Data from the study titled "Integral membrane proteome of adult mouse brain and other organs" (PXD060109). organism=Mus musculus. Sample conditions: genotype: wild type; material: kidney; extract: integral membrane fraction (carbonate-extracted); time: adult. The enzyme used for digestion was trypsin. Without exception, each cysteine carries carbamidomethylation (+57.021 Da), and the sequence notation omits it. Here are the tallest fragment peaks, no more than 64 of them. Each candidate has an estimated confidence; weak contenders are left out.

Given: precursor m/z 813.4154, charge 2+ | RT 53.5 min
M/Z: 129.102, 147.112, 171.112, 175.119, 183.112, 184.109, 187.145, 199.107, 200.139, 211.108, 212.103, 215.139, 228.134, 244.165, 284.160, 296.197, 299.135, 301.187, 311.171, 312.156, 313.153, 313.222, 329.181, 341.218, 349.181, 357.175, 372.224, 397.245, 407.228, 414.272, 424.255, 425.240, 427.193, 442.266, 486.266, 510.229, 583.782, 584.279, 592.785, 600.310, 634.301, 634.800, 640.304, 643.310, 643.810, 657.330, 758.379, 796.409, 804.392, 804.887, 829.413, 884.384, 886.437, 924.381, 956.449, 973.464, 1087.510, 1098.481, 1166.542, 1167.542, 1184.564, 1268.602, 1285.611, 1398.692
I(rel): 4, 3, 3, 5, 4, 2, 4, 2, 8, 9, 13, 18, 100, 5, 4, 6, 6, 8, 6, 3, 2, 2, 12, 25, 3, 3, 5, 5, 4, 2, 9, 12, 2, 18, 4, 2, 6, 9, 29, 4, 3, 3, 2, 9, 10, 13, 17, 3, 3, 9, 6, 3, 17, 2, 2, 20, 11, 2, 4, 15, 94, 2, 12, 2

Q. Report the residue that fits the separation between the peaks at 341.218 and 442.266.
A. The separation is 101.048, consistent with threonine (T) at residue mass 101.048.

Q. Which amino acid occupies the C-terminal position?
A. Residue: lysine (K).

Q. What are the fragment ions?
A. 129.102 = y1-H2O; 147.112 = y1; 171.112 = int. TP-CO; 184.109 = int. PN-CO; 187.145 = int. IT-CO; 199.107 = int. TP; 200.139 = a2; 211.108 = b2-NH3; 212.103 = int. PN; 215.139 = int. IT; 228.134 = b2; 244.165 = y2; 284.160 = y3-NH3; 299.135 = int. PNS; 301.187 = y3; 311.171 = int. NIT-H2O; 313.153 = int. TPN; 313.222 = a3; 329.181 = int. NIT; 341.218 = b3; 372.224 = y4; 414.272 = a4; 424.255 = b4-H2O; 425.240 = b4-NH3; 427.193 = int. PNSGA; 442.266 = b4; 486.266 = y5; 583.782 = y13-H2O++; 584.279 = y13-H2O++ isotope; 592.785 = y13++; 600.310 = y6; 634.301 = y14-H2O++; 634.800 = y14-NH3++; 640.304 = y7-NH3; 643.310 = y14++; 643.810 = y14++ isotope; 657.330 = y7; 758.379 = y8; 829.413 = y9; 886.437 = y10; 956.449 = y11-NH3; 973.464 = y11; 1087.510 = y12; 1167.542 = y13-NH3; 1184.564 = y13; 1285.611 = y14; 1398.692 = y15

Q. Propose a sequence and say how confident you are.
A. LNITPNSGATGNNAGPK 0.99

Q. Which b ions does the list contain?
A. b2, b3 and b4.